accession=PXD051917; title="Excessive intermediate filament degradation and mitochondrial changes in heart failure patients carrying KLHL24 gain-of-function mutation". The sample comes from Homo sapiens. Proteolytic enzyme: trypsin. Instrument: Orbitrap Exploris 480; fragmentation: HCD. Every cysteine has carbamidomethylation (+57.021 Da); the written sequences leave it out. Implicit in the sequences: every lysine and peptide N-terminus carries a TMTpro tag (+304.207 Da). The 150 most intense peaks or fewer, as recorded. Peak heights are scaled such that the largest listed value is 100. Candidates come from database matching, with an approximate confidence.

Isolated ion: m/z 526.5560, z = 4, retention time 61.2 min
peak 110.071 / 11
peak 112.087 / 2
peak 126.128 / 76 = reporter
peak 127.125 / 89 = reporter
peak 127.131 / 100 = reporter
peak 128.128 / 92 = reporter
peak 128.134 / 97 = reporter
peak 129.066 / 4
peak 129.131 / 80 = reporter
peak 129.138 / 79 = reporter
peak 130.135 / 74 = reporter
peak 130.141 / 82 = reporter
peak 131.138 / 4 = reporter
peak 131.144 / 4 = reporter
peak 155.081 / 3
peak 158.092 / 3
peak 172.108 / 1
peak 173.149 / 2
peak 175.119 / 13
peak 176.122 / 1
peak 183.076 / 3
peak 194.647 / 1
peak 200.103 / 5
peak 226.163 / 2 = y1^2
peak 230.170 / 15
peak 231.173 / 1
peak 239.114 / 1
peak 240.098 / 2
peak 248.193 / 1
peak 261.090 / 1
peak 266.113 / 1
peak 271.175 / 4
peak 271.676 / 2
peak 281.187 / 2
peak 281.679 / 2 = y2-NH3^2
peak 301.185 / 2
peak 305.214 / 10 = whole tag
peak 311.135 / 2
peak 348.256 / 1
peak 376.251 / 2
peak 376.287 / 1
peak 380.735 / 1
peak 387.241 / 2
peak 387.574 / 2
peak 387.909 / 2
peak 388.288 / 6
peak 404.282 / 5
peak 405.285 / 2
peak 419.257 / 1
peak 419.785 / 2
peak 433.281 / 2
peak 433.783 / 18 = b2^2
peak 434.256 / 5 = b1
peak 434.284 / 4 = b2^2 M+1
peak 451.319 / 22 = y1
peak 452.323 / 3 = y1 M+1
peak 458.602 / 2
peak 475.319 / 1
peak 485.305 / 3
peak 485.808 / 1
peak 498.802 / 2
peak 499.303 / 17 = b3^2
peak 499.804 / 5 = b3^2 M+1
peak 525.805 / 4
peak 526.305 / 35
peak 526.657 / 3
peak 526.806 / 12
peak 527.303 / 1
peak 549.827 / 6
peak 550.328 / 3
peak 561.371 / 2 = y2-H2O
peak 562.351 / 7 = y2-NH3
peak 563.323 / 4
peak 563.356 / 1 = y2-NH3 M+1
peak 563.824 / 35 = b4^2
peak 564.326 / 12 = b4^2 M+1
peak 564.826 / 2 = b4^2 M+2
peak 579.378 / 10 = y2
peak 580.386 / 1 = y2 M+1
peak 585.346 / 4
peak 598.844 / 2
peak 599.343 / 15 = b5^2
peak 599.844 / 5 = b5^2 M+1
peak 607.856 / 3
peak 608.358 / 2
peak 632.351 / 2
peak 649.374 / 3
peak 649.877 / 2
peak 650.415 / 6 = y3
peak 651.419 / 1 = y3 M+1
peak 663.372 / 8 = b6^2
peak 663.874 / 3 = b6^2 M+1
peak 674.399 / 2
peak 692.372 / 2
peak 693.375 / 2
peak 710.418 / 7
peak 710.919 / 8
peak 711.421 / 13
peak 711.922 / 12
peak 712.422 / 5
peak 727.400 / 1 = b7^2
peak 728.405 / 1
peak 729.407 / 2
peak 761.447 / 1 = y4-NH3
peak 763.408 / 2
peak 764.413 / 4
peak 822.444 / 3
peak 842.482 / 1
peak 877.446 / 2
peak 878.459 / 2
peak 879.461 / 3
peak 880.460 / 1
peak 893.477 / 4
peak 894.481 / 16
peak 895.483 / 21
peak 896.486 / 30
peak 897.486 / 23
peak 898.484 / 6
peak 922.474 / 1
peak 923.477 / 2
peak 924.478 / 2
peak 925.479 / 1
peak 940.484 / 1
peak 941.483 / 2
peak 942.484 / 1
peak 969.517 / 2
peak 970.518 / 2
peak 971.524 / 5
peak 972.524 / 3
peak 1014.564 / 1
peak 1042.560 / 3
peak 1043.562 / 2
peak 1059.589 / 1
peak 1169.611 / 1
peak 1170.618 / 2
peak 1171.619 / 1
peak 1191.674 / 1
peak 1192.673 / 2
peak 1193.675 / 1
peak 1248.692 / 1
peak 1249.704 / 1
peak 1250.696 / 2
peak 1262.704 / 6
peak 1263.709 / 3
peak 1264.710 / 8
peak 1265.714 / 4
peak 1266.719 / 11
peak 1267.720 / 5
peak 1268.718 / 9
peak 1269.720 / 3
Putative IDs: {"EKMEAQQAQK": "99%"}
Modifications: only the fixed ones | Calculated monoisotopic mass: 2102.1976 Da | Precursor error: -1.3 ppm | Intensity explained: 68% | Bond coverage: 9 of 9 | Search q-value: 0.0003 | Protein match: A-kinase anchor protein 12 (AKAP12, Q02952) | Location: 858-867 | Residues the ladder does not order: none